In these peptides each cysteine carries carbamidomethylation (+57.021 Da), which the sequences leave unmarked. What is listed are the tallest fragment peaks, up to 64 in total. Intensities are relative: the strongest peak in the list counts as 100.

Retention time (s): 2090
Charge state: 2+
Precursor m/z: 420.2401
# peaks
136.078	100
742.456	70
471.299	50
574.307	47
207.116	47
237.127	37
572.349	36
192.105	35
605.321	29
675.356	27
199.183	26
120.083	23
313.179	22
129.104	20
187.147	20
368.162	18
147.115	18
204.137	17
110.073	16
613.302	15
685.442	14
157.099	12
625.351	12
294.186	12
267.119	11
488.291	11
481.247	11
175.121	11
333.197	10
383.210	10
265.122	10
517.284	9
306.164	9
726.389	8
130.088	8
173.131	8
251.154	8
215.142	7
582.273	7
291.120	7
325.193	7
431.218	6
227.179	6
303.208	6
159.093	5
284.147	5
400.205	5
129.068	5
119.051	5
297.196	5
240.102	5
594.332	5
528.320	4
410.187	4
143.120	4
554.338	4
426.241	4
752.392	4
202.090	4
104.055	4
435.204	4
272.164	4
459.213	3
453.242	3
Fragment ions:
383.21 y3 +HLN
613.30 y5 +TE
726.39 y6 +L
227.18 b2 +IL
594.33 b5 +TEH
199.18 a2
110.07 imm. H
Likeliest peptide: ILTEHLN
Probability correct: 0.50

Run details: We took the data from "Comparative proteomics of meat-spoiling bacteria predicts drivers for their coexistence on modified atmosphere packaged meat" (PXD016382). Experimental condition: material: bacterial cells; medium: meat simulation medium; time: exponential growth phase. Protease: trypsin. Mass spectrometer: Q Exactive HF-X. Fragmentation method: HCD.